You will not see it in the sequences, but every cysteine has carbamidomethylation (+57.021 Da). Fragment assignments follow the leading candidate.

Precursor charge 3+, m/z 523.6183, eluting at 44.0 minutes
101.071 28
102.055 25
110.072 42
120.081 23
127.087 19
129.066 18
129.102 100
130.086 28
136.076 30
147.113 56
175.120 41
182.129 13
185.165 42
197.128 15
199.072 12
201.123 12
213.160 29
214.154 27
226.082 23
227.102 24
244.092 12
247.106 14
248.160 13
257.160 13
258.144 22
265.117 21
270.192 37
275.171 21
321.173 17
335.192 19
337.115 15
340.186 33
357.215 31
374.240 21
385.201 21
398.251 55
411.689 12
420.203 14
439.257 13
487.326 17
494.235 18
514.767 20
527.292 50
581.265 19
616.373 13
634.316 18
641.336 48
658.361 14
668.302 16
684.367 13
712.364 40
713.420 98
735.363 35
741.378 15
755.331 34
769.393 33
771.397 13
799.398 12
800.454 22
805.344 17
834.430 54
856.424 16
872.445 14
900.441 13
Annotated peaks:
| m/z | ion |
|---|---|
| 129.102 | y1-H2O |
| 713.420 | y6 |
| 147.113 | y1 |
| 398.251 | b3 |
| 527.292 | b4 |
| 641.336 | b5 |
| 270.192 | b2 |
| 340.186 | int PEL |
| 769.393 | b6 |
| 357.215 | y6^2 |
| 101.071 | imm. Q |
| 130.086 | y1-NH3 |
| 102.055 | imm. E |
| 258.144 | y2-NH3 |
| 800.454 | y7 |
| 385.201 | b6^2 |
| 374.240 | y3 |
| 275.171 | y2 |
| 127.087 | b2-NH3^2 |
| 321.173 | b5^2 |
| 487.326 | y4 |
| 856.424 | b7 |
| 420.203 | b7-NH3^2 |
| 439.257 | int PELV |
| 616.373 | y5 |
| 257.160 | y2-H2O |
Plausible peptides:
1. RLQENQSPELVQK: 99%
Monoisotopic mass: 1567.8318 Da | Precursor error: +0.8 ppm | Explained intensity: 51% | Bonds covered: 11 of 12 | Precursor neutral mass: 1567.833 Da | Order not fixed by the main ion series: R1-L2

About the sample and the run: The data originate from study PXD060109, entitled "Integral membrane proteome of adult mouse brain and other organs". The specimen is from Mus musculus. Conditions of this sample: genotype: wild type; material: lung; extract: integral membrane fraction (carbonate-extracted); time: adult. Proteolysis: trypsin.